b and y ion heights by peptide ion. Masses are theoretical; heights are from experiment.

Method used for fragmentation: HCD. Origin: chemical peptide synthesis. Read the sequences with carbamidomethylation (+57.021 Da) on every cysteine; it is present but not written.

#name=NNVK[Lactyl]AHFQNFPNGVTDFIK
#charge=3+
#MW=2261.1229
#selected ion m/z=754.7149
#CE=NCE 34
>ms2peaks
147.113   329 y1
229.093   607 b2
260.197   235 y2
328.162   227 b3
407.265   174 y3
495.766   140 y9^2
522.292   108 y4
623.340   219 y5
685.336   200 b11^2
690.351   82 y12^2
736.374   220 b6
779.430   204 y7
883.442   94 b7
893.473   259 y8
928.440   472 b16^2
990.525   999 y9
1011.501   77 b8
1017.526   80 y17^2
1125.544   148 b9
1137.594   78 y10
END

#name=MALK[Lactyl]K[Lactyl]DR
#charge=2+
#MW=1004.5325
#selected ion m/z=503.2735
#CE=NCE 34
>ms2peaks
175.119   235 y1
203.085   413 b2
290.146   128 y2
316.169   62 b3
345.693   120 y4^2
402.235   212 y5^2
437.753   27 y6^2
490.262   558 y3
690.378   879 y4
803.462   999 y5
874.499   698 y6
END

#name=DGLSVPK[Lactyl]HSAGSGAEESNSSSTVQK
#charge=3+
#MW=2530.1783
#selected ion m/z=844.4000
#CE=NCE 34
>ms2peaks
147.113   286 y1
173.056   299 b2
275.171   527 y2
286.140   780 b3
373.172   444 b4
374.240   382 y3
385.208   69 b7^2
475.287   257 y4
562.320   431 y5
649.352   484 y6
736.384   558 y7
850.427   494 y8
881.896   321 y18^2
906.468   101 b8
937.458   999 y9
981.954   92 y19^2
1030.480   621 y20^2
1066.501   507 y10
1080.014   120 y21^2
1195.544   316 y11
1266.581   146 y12
1323.602   123 y13
1336.649   97 b14
1410.634   100 y14
1467.656   174 y15
1625.725   121 y17
1762.784   102 y18
END